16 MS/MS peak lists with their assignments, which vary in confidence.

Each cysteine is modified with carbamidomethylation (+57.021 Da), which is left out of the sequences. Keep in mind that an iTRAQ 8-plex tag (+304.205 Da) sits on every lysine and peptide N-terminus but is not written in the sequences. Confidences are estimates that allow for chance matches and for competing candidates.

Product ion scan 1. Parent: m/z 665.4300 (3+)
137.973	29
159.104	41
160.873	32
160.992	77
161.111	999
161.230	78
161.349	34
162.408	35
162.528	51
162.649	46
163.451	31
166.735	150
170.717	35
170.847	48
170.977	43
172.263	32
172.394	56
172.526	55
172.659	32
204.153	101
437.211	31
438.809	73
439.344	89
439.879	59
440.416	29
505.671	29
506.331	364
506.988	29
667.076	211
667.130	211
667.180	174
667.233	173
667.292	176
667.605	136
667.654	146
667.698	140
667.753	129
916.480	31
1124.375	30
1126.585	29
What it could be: none found

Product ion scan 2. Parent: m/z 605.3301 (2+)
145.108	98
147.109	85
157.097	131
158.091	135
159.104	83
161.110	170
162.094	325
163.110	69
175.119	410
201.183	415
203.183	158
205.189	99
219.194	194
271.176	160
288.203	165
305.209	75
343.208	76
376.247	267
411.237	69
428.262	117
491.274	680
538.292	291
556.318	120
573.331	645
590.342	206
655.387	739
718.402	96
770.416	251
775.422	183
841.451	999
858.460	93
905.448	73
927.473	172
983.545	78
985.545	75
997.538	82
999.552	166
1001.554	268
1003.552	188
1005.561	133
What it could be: {"ADVQGM(ox)LR": 0.95}
Share of listed intensity explained: 49%
Marked peaks: y1-NH3 at 158.091, y1 at 175.119, y2-NH3 at 271.176, y2 at 288.203, cleaved tag at 305.209, b1 at 376.247, y4-CH4SO at 428.262, b2 at 491.274, y5-CH4SO at 556.318, p-CH4SO²⁺ at 573.331, b3 at 590.342, y6-CH4SO at 655.387, b4 at 718.402, y7-CH4SO at 770.416, b5 at 775.422, b6-CH4SO at 858.460

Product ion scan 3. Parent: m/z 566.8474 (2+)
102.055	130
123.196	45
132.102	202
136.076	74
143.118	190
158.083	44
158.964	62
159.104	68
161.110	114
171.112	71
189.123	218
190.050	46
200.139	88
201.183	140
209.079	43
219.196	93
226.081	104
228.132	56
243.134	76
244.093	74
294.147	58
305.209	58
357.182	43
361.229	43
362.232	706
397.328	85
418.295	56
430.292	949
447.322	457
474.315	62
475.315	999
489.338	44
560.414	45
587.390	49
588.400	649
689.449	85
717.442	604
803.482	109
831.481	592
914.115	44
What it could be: {"GILENLGL": 0.90}
Share of listed intensity explained: 67%
Marked peaks: immonium E at 102.055, y1 at 132.102, y2-H2O at 171.112, y2 at 189.123, internal NL-CO at 200.139, internal EN-H2O at 226.081, internal NL at 228.132, internal LE at 243.134, internal EN at 244.093, cleaved tag at 305.209, b1 at 362.232, a2 at 447.322, b2 at 475.315, b3 at 588.400, a4 at 689.449, b4 at 717.442, b5 at 831.481

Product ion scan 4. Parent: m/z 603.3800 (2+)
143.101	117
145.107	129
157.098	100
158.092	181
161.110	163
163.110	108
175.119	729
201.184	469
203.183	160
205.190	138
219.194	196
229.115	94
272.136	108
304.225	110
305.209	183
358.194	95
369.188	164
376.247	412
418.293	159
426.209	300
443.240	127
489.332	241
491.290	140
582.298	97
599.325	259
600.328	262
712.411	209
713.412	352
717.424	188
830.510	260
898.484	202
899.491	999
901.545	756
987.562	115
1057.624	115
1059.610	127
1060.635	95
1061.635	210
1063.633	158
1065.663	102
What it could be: {"ALLSQTIR": 0.40}
Marked peaks: y1-NH3 at 158.092, y1 at 175.119, b1 at 376.247, b2 at 489.332, y6 at 717.424, y7 at 830.510

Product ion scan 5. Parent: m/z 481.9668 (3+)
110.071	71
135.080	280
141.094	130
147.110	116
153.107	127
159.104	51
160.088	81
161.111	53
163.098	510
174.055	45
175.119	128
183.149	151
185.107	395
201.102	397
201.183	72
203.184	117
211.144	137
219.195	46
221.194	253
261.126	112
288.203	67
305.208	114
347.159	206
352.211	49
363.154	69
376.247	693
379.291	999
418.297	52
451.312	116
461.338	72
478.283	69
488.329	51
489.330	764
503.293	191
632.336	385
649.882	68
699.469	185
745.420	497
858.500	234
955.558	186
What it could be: {"ALPLLENTLR": 0.99}
Share of listed intensity explained: 45%
Marked peaks: y1 at 175.119, internal LP-CO at 183.149, internal LP at 211.144, y2 at 288.203, b1 at 376.247, a2 at 461.338, y8²⁺ at 478.283, b2 at 489.330, y4 at 503.293, y5 at 632.336, b4 at 699.469, y6 at 745.420, y7 at 858.500, y8 at 955.558

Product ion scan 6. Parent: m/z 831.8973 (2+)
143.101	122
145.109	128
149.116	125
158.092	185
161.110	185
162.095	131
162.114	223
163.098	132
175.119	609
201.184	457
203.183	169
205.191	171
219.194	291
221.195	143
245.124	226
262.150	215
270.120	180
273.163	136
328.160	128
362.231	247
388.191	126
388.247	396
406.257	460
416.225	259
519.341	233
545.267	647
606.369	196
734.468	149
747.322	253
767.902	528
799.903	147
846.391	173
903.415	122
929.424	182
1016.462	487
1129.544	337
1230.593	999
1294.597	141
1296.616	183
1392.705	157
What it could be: {"TLSM(ox)VSDEAM(ox)SR": 0.65}
Marked peaks: y1-NH3 at 158.092, y1 at 175.119, y2-NH3 at 245.124, y2 at 262.150, b1 at 406.257, y4-CH4SO at 416.225, b2 at 519.341, y5-CH4SO at 545.267, b3 at 606.369, y7-CH4SO at 747.322, p-CH4SO²⁺ at 799.903, y8-CH4SO at 846.391

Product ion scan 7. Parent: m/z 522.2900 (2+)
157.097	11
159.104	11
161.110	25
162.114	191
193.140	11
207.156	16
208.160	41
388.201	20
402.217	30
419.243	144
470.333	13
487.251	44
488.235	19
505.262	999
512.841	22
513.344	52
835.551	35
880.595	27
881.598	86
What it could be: unassigned

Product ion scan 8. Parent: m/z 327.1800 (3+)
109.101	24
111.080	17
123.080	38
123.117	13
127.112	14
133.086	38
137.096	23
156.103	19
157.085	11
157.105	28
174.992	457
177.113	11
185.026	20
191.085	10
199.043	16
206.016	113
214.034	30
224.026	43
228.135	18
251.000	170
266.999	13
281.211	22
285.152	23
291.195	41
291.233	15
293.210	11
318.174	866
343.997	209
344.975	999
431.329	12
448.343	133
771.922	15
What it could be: unassigned

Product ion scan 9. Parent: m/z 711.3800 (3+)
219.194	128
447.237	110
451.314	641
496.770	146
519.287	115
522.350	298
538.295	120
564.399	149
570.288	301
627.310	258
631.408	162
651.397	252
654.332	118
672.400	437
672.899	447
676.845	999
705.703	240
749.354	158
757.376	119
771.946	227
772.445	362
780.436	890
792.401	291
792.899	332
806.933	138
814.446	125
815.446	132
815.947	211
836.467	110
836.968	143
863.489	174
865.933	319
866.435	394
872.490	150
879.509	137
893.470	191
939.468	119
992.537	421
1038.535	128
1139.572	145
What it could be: {"DAYEALASENEALK": 0.60}
Marked peaks: y1 at 451.314, y2 at 564.399, b3 at 654.332, p-NH3³⁺ at 705.703, b7 at 1038.535

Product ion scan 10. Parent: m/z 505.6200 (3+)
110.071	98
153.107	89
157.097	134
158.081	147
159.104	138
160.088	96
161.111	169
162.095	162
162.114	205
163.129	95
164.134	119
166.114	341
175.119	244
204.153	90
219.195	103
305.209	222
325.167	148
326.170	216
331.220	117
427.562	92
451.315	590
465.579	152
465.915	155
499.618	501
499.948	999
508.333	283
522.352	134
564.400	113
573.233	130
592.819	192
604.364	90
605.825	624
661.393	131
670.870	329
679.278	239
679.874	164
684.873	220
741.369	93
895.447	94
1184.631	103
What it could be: {"WAVIGHSERR": 0.35}
Marked peaks: immonium H at 110.071, y2²⁺ at 166.114, y1 at 175.119, cleaved tag at 305.209, y2 at 331.220, p-H2O³⁺ at 499.618, p-NH3³⁺ at 499.948, b8²⁺ at 592.819, b3 at 661.393, b9²⁺ at 670.870, y6 at 741.369, b8 at 1184.631

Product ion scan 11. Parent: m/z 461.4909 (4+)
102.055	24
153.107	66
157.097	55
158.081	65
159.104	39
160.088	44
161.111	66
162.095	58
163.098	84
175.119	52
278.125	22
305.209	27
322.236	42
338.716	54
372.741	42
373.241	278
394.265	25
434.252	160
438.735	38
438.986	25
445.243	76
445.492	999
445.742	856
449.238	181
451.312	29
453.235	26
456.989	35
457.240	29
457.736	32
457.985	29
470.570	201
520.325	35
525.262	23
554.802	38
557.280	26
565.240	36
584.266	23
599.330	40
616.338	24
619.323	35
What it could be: {"EARDEM(ox)DRFVVR": 0.65}
Marked peaks: immonium E at 102.055, y1 at 175.119, y5²⁺ at 338.716, b1 at 434.252, p-CH4SO⁴⁺ at 445.492, p-CH4SO⁴⁺ iso1 at 445.742, b5²⁺ at 453.235, p-H2O⁴⁺ at 456.989, p-H2O⁴⁺ iso1 at 457.240, y11³⁺ at 470.570, y4 at 520.325, y8-H2O²⁺ at 525.262, b7²⁺ at 584.266

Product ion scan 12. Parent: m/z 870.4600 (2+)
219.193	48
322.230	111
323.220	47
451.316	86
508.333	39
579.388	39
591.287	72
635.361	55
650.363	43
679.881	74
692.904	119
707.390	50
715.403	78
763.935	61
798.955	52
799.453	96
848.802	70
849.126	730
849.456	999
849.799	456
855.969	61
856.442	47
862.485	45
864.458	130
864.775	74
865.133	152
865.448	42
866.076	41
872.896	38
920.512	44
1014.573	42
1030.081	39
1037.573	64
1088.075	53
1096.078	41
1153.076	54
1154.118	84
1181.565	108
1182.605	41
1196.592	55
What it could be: unknown

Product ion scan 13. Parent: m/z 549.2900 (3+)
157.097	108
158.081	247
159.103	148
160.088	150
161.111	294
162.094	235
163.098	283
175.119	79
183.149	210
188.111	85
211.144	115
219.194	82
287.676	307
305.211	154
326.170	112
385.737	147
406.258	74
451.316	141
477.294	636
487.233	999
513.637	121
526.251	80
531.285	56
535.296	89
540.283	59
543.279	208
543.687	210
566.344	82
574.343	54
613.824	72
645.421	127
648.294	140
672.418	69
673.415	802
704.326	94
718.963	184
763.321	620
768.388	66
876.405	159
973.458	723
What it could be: {"TAPVPIDAEDSAR": 0.98}
Share of listed intensity explained: 58%
Marked peaks: y1 at 175.119, internal PI-CO at 183.149, internal PI at 211.144, cleaved tag at 305.211, internal PID at 326.170, b1 at 406.258, b2 at 477.294, y9²⁺ at 487.233, internal PIDAE at 526.251, a4 at 645.421, y6 at 648.294, b4 at 673.415, y7 at 763.321, y8 at 876.405, y9 at 973.458

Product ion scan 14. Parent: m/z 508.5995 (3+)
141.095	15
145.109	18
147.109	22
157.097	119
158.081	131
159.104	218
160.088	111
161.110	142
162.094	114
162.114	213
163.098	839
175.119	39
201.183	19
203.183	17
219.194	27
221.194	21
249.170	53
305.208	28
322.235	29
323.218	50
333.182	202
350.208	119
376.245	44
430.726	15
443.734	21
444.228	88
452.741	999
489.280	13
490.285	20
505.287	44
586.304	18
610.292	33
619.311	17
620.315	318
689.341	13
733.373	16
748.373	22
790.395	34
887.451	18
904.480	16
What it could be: {"AEDPGFNRGTR": 0.90}
Share of listed intensity explained: 44%
Marked peaks: y1 at 175.119, cleaved tag at 305.208, y3 at 333.182, b1 at 376.245, y8-H2O²⁺ at 443.734, y8-NH3²⁺ at 444.228, y8²⁺ at 452.741, y4 at 489.280, b2 at 505.287, y5-NH3 at 586.304, b3 at 620.315, y6-NH3 at 733.373, y7-NH3 at 790.395, y8-NH3 at 887.451, y8 at 904.480

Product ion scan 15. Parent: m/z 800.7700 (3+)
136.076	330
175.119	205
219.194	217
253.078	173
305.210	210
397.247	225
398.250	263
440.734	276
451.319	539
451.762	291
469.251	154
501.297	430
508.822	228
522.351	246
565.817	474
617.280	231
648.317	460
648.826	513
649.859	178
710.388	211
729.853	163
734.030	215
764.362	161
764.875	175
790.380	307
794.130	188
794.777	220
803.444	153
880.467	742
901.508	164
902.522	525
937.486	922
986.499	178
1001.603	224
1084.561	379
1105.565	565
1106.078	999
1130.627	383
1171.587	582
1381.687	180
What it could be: {"LADAAGVVEVSFGPGGAYFIR": 0.90}
Share of listed intensity explained: 41%
Marked peaks: immonium Y at 136.076, y1 at 175.119, cleaved tag at 305.210, y8²⁺ at 440.734, y9²⁺ at 469.251, p-H2O³⁺ at 794.777, b6 at 803.444, y8 at 880.467, b7 at 902.522, y9 at 937.486, b8 at 1001.603, y10 at 1084.561, b9 at 1130.627, y11 at 1171.587, y13-H2O at 1381.687

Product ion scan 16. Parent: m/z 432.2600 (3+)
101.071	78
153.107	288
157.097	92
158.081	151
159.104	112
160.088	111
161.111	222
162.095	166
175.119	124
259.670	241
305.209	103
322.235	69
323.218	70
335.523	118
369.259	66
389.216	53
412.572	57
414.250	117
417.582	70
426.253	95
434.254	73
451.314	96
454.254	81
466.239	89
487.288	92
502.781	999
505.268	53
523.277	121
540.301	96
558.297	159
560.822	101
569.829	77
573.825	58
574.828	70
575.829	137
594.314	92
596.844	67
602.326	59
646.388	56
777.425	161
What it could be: not identified

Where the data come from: Sample organism: Phaeodactylum tricornutum. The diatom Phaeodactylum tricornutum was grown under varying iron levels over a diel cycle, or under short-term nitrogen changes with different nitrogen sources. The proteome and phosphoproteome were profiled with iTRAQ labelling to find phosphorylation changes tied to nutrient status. Digestion of the proteins employed trypsin. The instrument was LTQ Orbitrap Velos.